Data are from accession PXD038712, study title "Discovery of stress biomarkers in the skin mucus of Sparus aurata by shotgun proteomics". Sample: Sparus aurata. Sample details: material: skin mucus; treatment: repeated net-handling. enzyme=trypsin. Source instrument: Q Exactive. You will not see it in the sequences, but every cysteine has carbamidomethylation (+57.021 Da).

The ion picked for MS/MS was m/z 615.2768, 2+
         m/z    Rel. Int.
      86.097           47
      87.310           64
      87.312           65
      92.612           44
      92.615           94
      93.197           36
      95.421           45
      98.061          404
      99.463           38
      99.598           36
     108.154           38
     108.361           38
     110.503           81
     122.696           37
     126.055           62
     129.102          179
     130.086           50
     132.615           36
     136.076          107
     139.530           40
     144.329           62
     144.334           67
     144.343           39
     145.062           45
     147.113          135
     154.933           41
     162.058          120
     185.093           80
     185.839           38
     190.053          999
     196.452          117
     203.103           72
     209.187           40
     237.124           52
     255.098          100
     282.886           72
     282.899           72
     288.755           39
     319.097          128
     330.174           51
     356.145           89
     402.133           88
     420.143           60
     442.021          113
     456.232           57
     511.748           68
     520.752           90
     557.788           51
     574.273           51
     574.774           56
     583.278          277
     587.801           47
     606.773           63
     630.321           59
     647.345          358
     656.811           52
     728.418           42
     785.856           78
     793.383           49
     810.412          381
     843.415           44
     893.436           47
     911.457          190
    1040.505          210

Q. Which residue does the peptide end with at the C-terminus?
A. Lysine, symbol K.

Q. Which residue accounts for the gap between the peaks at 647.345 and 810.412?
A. Gap of 163.067 observed, consistent with residue mass 163.063 for tyrosine (Y).

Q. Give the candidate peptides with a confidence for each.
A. (ac)-M(ox)ETYGNSNKK (99%)

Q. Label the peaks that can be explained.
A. y1-H2O+ 129.102, y1-NH3+ 130.086, Imm-Y 136.076, y1+ 147.113, a1+ 162.058, b1+ 190.053, b2-CH4SO+ 255.098, b2+ 319.097, b3-CH4SO+ 356.145, b3-H2O+ 402.133, b3+ 420.143, y8++ 456.232, y9-H2O++ 511.748, y9++ 520.752, prec-CH4SO++ 583.278, y6-NH3+ 630.321, y6+ 647.345, y7-NH3+ 793.383, y7+ 810.412, y8+ 911.457, y9+ 1040.505